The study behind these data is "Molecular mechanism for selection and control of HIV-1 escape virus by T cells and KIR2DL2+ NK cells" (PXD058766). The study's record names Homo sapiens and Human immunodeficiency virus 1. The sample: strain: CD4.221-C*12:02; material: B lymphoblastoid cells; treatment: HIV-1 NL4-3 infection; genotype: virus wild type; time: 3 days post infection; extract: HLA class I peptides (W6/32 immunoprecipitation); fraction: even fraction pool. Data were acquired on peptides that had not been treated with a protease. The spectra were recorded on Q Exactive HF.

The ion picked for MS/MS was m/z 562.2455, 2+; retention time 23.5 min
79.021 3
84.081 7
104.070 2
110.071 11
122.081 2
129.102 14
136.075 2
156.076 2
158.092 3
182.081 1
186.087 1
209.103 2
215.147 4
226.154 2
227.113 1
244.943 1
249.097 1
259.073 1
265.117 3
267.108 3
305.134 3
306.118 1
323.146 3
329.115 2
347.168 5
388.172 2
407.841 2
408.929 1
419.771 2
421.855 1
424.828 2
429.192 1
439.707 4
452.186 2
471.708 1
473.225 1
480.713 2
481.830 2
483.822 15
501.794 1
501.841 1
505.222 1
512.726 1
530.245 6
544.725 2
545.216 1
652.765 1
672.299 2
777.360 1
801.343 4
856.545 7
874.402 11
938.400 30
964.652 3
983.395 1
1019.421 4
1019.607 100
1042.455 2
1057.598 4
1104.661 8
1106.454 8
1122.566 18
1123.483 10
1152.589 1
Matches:
- NAHESKQM(ox)Y (firm)
Theoretical neutral mass: 1122.4764 Da
Protein: Synaptogyrin-2 (SYNGR2, O43760)
Protein's organism: Homo sapiens
Residues whose order the peaks leave open: S5-Q7
Identified fragments: y(1) (182.081), y(2) (329.115), y(5) (672.299), y(6) (801.343), y(7) (938.400), y(8)^2+ (505.222), b(2) (186.087), b(3) (323.146), b(4) (452.186), b(8)^2+ (471.708), y(2)-CH4SO (265.117), y(7)-CH4SO (874.402), y(8)-CH4SO^2+ (473.225), b(3)-H2O (305.134), b(3)-NH3 (306.118), b(7)-H2O (777.360), a(2) (158.092), prec-CH4SO^2+ (530.245), prec (1123.483), imm. K-NH3 (84.081), imm. H (110.071), imm. Y (136.075)